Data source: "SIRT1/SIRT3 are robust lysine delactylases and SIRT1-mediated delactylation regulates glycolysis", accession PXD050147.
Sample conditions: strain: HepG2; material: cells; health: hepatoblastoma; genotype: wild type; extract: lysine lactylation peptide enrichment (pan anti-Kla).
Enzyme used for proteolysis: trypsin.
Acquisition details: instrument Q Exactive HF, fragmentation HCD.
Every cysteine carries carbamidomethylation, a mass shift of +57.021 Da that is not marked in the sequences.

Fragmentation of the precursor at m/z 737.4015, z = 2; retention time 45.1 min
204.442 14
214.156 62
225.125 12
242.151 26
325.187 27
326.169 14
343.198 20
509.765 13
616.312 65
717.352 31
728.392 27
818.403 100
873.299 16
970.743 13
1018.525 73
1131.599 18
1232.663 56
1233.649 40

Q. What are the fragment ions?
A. 616.31 y6, 717.35 y7 +T, 818.40 y8 +T, 1018.53 y9 +K[+72.0211], 509.77 y9^2, 1131.60 y10 +L, 1232.66 y11 +T, 242.15 b2 +QI, 343.20 b3 +T, 225.13 b2-NH3, 325.19 b3-H2O, 326.17 b3-NH3, 214.16 a2, 728.39 parent-H2O^2

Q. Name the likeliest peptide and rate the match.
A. QITLK[+72.0211]TTPASGER [high, 90%]

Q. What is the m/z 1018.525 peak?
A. The ion at m/z 1018.525 is y9, corresponding to the last 9 residues (KTTPASGER), charge 1+.

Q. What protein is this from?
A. Nucleoprotein TPR (TPR, P12270), residues 1644 to 1656.

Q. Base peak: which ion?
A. That's y8 at m/z 818.403, in other words the last 8 residues (TTPASGER), charge 1+.

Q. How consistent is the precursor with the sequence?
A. m/z (calc) = 737.3990; error = +3.4 ppm.